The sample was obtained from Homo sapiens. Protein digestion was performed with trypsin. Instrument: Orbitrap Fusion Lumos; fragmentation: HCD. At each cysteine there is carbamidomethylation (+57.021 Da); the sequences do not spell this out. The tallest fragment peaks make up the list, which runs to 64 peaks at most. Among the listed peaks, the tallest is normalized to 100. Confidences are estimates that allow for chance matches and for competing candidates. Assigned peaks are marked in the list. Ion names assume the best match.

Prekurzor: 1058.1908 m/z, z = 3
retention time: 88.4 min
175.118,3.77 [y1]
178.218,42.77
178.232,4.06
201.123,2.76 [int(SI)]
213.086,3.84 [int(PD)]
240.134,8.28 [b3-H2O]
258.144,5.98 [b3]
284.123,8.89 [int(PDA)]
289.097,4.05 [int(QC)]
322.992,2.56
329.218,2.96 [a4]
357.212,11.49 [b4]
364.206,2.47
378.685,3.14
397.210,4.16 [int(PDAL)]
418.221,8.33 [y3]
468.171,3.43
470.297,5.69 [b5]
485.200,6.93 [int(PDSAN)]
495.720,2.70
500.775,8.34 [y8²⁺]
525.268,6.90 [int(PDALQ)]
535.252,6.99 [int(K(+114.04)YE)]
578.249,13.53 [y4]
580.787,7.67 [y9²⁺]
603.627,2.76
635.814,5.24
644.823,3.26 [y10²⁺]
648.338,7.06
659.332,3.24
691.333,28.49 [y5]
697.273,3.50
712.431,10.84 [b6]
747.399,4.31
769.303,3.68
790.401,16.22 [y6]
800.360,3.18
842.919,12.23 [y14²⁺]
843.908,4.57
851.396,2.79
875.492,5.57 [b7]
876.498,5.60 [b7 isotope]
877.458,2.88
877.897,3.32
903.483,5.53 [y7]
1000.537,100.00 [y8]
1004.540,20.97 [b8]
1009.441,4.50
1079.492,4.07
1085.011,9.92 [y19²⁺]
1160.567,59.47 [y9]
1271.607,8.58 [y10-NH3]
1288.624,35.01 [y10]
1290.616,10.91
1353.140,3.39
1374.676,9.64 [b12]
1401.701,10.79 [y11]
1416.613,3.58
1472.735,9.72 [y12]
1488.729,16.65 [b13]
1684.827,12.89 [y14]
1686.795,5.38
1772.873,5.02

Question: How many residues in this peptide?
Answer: Length: 27 residues.

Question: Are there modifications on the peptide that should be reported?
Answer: Yes, the peptide is modified: a diglycine remnant of ubiquitin on K6.

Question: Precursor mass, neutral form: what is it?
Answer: First m/z − 1.00728, then × 3: 3171.551 Da.

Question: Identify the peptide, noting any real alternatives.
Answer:
1. GSIVLK(+114.04)YEPDSANPDALQCPIVLCGWR [high]